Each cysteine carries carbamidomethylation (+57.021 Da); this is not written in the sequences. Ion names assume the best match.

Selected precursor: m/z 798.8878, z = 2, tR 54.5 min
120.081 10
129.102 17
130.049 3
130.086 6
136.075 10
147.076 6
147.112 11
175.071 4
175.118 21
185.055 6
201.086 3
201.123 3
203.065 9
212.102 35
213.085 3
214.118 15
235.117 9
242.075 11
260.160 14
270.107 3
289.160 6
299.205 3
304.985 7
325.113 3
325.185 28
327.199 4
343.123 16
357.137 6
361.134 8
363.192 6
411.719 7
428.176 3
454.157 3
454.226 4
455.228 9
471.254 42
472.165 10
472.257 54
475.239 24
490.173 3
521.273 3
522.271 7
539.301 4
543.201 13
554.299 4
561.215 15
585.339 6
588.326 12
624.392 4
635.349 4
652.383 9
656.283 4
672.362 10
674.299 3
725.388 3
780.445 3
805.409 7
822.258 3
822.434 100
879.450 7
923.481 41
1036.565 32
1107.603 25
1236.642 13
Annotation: 175.118 y1 +R, 289.160 y2 +N, 475.239 y3 +W, 588.326 y4 +I, 725.388 y5 +H, 822.434 y6 +P, 923.481 y7 +T, 1036.565 y8 +L, 1107.603 y9 +A, 554.299 y9 2+, 1236.642 y10 +E, 203.065 b2 +DS, 361.134 b4 +GT, 490.173 b5 +E, 561.215 b6 +A, 674.299 b7 +L, 805.409 y6-NH3, 185.055 b2-H2O, 242.075 b3-H2O, 343.123 b4-H2O, 472.165 b5-H2O, 543.201 b6-H2O, 656.283 b7-H2O, 175.071 a2, 201.086 int. EA, 235.117 int. PH
Putative peptide: DSGTEALTPHIWNR, 99%
Modified residues: none
Monoisotopic mass: 1595.7692 Da
Share of listed intensity explained: 52%
Bond coverage: 11 of 13
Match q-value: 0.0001
From protein: Protein PRRC2A (Prrc2a, Q7TSC1)

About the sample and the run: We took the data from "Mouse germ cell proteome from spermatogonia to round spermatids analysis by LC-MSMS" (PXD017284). Organism of origin: Mus musculus. Sample details: material: male germ cells; fraction: fraction 2. The peptides result from digestion with trypsin. The instrument was Q Exactive HF, and the fragmentation method was HCD.